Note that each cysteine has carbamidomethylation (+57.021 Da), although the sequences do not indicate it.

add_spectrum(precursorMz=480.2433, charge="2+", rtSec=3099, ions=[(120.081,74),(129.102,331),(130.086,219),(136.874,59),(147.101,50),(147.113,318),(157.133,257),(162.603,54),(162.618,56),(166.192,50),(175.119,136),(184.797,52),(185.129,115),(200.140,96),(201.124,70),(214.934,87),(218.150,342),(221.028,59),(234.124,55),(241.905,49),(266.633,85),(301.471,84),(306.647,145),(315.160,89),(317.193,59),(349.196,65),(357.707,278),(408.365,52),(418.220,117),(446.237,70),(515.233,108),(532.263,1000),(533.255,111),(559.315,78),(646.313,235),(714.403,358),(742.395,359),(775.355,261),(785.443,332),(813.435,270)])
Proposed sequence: LAEAEEAAR - 99%
Elemental formula: C39H66N12O16; Calculated monoisotopic mass: 958.4720 Da; Mass error: +0.1 ppm; Residues whose order the peaks leave open: L1-A2, A4-E5
Peak identities: 175.12 y1+; 317.19 y3+; 446.24 y4+; 646.31 y6+; 775.36 y7+; 185.13 b2+; 157.13 a2+

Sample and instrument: The sample analysed here came from Sus scrofa domesticus. Digestion: trypsin. Spectra were recorded on Q Exactive HF using HCD fragmentation.